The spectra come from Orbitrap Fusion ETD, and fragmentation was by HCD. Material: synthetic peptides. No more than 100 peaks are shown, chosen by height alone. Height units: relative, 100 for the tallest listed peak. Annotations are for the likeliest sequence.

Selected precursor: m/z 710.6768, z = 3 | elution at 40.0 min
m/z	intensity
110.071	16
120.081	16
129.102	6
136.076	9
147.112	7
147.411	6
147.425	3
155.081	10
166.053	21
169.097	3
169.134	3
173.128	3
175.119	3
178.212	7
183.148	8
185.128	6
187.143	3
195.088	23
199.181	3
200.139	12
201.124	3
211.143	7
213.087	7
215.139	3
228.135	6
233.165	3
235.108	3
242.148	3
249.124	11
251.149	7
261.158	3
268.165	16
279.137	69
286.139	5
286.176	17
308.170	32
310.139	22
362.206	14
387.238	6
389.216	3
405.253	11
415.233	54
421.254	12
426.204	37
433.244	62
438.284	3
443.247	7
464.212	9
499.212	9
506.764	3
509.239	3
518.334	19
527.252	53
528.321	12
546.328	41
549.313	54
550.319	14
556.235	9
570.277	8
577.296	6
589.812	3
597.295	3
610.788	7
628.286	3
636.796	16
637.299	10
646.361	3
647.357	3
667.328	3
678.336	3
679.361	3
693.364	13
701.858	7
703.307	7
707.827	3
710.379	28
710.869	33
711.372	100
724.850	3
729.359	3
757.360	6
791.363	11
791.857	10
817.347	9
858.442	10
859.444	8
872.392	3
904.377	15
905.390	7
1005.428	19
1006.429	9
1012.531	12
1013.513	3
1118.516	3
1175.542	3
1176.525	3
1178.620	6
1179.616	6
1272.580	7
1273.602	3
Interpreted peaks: [(499.212, "y(4)"), (556.235, "y(5) +G"), (703.307, "y(6) +F"), (817.347, "y(7) +N"), (904.377, "y(8) +S"), (1005.428, "y(9) +T"), (1118.516, "y(10) +L"), (1175.542, "y(11) +G"), (1272.580, "y(12) +P"), (636.796, "y(12)(2+)"), (791.363, "y(15)(2+) +PPD"), (195.088, "b(2) +GH"), (308.170, "b(3) +L"), (421.254, "b(4) +L"), (549.313, "b(5) +Q"), (646.361, "b(6) +P"), (858.442, "b(8) +PD"), (1012.531, "b(10) +PG"), (506.764, "b(10)(2+)"), (628.286, "y(12)-17(2+)"), (268.165, "int(PGL)"), (310.139, "int(PPD)"), (464.212, "int(PPDPG)"), (577.296, "int(PPDPGL)"), (110.071, "imm H"), (120.081, "imm F"), (550.319, "b(5) iso1"), (637.299, "y(12)(2+) iso1"), (791.857, "y(15)(2+) iso1"), (859.444, "b(8) iso1"), (905.390, "y(8) iso1"), (1006.429, "y(9) iso1"), (1273.602, "y(12) iso1")]
Sequence: GHLLQPPDPGLTSNFGHLDD (0.99)
Precursor mass error: -4.3 ppm
Explained intensity: 33%
Bonds covered: 14 of 19
Measured neutral mass: 2129.009 Da
Cleavage: one end was not made by the enzyme